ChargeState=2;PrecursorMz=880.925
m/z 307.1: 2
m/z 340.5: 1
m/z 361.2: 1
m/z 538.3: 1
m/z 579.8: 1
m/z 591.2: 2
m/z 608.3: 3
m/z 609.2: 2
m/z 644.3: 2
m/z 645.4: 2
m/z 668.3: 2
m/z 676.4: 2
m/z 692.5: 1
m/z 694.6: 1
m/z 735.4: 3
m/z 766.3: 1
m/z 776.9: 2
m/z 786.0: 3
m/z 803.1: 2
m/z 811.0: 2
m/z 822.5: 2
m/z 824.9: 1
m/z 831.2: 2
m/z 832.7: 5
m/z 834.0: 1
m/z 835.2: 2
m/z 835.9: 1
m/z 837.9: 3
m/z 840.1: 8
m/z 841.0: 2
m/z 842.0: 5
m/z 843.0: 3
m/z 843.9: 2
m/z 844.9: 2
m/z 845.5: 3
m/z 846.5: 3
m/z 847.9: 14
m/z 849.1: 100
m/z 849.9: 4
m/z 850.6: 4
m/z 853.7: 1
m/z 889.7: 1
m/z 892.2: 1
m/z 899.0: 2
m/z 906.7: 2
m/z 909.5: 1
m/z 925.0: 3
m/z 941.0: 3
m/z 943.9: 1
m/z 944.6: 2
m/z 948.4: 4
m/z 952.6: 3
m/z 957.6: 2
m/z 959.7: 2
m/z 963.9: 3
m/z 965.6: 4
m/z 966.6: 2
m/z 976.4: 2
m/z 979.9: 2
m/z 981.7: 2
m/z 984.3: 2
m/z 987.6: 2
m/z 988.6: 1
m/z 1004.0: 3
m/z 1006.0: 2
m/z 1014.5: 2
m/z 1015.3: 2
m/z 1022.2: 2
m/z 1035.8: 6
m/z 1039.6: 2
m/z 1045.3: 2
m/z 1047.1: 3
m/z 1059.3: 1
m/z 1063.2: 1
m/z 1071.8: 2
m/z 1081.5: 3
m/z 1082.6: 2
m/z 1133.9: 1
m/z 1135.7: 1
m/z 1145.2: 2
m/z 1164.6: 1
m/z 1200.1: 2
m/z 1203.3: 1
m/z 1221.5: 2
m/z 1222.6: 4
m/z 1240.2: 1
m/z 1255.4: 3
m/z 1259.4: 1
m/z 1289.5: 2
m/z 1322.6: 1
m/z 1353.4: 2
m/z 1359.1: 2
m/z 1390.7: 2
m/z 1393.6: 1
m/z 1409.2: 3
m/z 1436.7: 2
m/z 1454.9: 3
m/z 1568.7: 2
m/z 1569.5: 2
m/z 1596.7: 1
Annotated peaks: 307.1 = y2, 608.3 = y5, 1035.8 = y9, 1454.9 = b13, 845.5 = y7-H2O, 846.5 = y7-NH3, 1222.6 = b11-H2O
Proposed sequence: [Carbamidomethyl]-FM[Oxidation]STSVGDRVSITC[Carbamidomethyl]K
Conf.: 40%
Not ruled out: another sequence or form - 60%
Observed mass: 1759.835 Da

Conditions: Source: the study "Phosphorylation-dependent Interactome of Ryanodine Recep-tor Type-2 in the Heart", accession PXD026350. Sample organism: Mus musculus. Experimental condition: material: heart ventricle lysate. Peptides were generated by digestion with trypsin. Instrument used: LTQ Orbitrap Discovery. Fragmentation used: CID. The fragment scans are low resolution (about ±0.5 m/z).